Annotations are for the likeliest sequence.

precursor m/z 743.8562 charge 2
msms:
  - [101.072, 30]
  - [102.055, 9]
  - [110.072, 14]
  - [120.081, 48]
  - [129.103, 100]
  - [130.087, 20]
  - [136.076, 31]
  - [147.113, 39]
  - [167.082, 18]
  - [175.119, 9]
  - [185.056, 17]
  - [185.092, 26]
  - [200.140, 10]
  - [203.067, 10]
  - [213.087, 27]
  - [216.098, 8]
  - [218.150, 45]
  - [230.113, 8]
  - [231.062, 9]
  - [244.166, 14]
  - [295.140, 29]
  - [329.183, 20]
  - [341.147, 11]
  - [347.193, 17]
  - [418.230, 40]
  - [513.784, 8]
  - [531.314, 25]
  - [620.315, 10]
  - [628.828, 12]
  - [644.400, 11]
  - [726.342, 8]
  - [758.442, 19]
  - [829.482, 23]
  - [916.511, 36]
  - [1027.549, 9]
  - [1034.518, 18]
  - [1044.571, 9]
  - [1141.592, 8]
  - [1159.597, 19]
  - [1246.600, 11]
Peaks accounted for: Q immonium at 101.072 | E immonium at 102.055 | y1-H2O+ at 129.103 | y1-NH3+ at 130.087 | y1+ at 147.113 | int(DP-CO) at 185.092 | y2-H2O+ at 200.140 | a2+ at 203.067 | int(DP) at 213.087 | int(QS) at 216.098 | y2+ at 218.150 | b2+ at 231.062 | y3-H2O+ at 329.183 | int(PS(+27.99)Q) at 341.147 | y3+ at 347.193 | y4+ at 418.230 | y10-H2O++ at 513.784 | y5+ at 531.314 | y12-NH3++ at 620.315 | y12++ at 628.828 | y6+ at 644.400 | y7+ at 758.442 | y8+ at 829.482 | y9+ at 916.511 | y10-NH3+ at 1027.549 | y10+ at 1044.571 | y11-H2O+ at 1141.592 | y11+ at 1159.597
Likeliest peptide: DDPS(+27.99)QSANLLAEAK [probable]
Mods: formylation on S4
Chemical formula: C61H99N17O26
Calculated monoisotopic mass: 1485.6947 Da
Precursor error: +2.1 ppm
Matched intensity: 73%
Protein's organism: Staphylococcus aureus

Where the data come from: Sample species: Homo sapiens. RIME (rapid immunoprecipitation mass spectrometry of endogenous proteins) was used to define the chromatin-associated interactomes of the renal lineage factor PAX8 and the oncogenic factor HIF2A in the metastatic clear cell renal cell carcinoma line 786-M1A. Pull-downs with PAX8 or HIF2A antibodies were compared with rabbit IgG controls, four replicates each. Sample conditions: material: cells; health: clear cell renal cell carcinoma; treatment: anti-HIF2A pull-down. The proteins were cleaved with trypsin. Instrument = Q Exactive; fragmentation = HCD.